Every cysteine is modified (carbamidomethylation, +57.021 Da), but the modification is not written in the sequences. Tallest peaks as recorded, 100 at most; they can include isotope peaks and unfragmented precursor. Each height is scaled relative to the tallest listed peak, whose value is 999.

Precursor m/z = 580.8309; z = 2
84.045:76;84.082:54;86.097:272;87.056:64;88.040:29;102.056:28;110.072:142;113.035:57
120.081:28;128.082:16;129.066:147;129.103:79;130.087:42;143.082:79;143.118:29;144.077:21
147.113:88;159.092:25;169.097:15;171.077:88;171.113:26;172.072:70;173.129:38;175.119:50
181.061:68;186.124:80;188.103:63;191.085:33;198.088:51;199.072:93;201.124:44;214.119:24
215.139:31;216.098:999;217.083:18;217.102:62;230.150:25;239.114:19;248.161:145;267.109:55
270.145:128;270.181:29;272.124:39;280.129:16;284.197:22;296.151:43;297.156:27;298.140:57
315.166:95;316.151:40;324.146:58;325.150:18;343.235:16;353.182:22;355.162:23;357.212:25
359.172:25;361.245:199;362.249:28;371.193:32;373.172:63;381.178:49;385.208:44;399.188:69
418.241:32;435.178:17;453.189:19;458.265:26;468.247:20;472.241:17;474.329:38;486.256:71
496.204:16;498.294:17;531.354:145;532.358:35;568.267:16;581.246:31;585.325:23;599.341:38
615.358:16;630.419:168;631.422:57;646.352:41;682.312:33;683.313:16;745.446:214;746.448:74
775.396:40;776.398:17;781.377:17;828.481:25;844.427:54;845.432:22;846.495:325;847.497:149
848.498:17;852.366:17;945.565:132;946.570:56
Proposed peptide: TNVTDVGILTK
Estimated confidence: almost certain, 99%
Next best: none
Precursor mass error: +2.1 ppm; Bond coverage: 9 of 10; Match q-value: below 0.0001; Species: Dicentrarchus labrax; Observed mass: 1159.647 Da; Stretches of unproven order: T1-N2
Peak annotations:
y1: 147.113
y2: 248.161
y3: 361.245
y4: 474.329
y5: 531.354
y6: 630.419
y7: 745.446
y8: 846.495
y9: 945.565
b2: 216.098
b3: 315.166
y1-H2O: 129.103
y1-NH3: 130.087
y2-H2O: 230.150
y3-H2O: 343.235
y8-H2O: 828.481
b2-H2O: 198.088
b2-NH3: 199.072
b3-NH3: 298.140
b4-NH3: 399.188
a2: 188.103
GI-CO internal: 143.118
GI internal: 171.113
VT-CO internal: 173.129
NV-CO internal: 186.124
VT internal: 201.124
NV internal: 214.119
LT internal: 215.139
TD internal: 217.083
VGI internal: 270.181
DVG internal: 272.124
GIL internal: 284.197
VTD internal: 316.151
TDVG internal: 373.172
DVGI internal: 385.208
immonium K-NH3: 84.082
immonium L/I: 86.097
immonium N: 87.056
immonium D: 88.040
b2 isotope: 217.102
y3 isotope: 362.249
y5 isotope: 532.358
y6 isotope: 631.422
y7 isotope: 746.448
y8 isotope: 847.497
y8 2nd isotope: 848.498
y9 isotope: 946.570
Probably co-isolated: HWPFNVINDNTRPK, charge 3, m/z 579.97; its peaks: b2 324.146, b4 568.267, y5 615.358, b5 682.312, b6 781.377, y7 844.427

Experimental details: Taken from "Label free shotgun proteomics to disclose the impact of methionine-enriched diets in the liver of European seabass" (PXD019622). Sample from Dicentrarchus labrax. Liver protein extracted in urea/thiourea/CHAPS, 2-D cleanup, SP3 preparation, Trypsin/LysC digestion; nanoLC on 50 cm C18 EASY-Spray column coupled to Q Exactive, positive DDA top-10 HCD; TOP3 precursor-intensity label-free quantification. The sample: material: liver; time: 85 days of feeding. The enzyme used for digestion was trypsin. The measurements were made on Q Exactive.